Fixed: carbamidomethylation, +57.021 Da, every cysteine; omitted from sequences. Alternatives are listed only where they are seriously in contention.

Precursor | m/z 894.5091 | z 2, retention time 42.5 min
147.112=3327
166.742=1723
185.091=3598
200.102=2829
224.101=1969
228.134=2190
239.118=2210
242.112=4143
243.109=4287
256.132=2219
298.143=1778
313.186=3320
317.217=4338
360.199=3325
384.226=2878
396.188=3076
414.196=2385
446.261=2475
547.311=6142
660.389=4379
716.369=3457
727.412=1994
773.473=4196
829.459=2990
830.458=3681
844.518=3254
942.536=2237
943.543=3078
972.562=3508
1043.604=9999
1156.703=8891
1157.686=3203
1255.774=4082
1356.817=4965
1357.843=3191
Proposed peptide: GTTTATVLAQAIITEGLK [very high]
Elemental formula: C78H138N20O27
Calculated monoisotopic mass: 1787.0040 Da
Error: -0.2 ppm
Matched intensity: 62%
Bonds covered: 12 of 17
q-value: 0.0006
Organism: Vibrio anguillarum
Termini: one end was not made by the enzyme
Ion assignments:
1043.604	y10
1156.703	y11
547.311	y5
1356.817	y13
660.389	y6
317.217	y3
773.473	y7
242.112	b3-H2O
1255.774	y12
972.562	y9
147.112	y1
313.186	internal LAQ
844.518	y8
384.226	internal LAQA
200.102	internal AQ
446.261	y4
414.196	b5-H2O
727.412	b8-H2O

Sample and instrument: Organisms in this study: Vibrio anguillarum and Elsinorevirus NO16. Conditions of this sample: material: SDS-PAGE gel band (60 kDa) of purified phage preparation; extract: in-gel trypsin digestion. Protease: trypsin. Fragment spectra were generated by HCD and measured on Orbitrap Exploris 240.